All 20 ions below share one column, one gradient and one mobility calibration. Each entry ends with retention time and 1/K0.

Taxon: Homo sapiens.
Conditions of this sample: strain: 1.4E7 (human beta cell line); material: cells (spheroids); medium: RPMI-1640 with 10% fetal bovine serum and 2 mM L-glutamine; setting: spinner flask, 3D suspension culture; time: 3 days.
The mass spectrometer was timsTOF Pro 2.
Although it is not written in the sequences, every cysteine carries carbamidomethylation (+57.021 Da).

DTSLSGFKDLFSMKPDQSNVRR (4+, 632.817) RT 33.8 min; 1/K0 = 0.884
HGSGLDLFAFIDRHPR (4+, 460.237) RT 35.6 min; 1/K0 = 0.756
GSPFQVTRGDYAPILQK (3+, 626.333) RT 30.0 min; 1/K0 = 0.872
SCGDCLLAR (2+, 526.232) RT 15.2 min; 1/K0 = 0.838
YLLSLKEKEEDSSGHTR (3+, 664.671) RT 13.8 min; 1/K0 = 0.895
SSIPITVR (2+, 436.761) RT 19.5 min; 1/K0 = 0.769
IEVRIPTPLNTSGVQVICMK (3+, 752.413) RT 37.0 min; 1/K0 = 0.918
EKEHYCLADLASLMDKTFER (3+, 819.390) RT 39.1 min; 1/K0 = 1.025
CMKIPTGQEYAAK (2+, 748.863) RT 15.9 min; 1/K0 = 1.040
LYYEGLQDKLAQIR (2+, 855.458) RT 31.9 min; 1/K0 = 1.125
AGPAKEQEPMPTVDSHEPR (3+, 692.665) RT 11.8 min; 1/K0 = 0.913
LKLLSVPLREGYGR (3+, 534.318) RT 27.5 min; 1/K0 = 0.803
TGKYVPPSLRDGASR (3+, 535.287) RT 11.4 min; 1/K0 = 0.828
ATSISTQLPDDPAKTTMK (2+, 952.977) RT 20.2 min; 1/K0 = 1.170
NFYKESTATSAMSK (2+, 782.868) RT 12.5 min; 1/K0 = 1.022
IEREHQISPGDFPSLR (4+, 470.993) RT 23.5 min; 1/K0 = 0.807
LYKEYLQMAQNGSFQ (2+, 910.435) RT 31.0 min; 1/K0 = 1.101
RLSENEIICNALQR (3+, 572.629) RT 27.9 min; 1/K0 = 0.832
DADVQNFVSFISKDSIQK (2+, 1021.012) RT 39.4 min; 1/K0 = 1.236
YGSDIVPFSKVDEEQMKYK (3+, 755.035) RT 26.8 min; 1/K0 = 0.970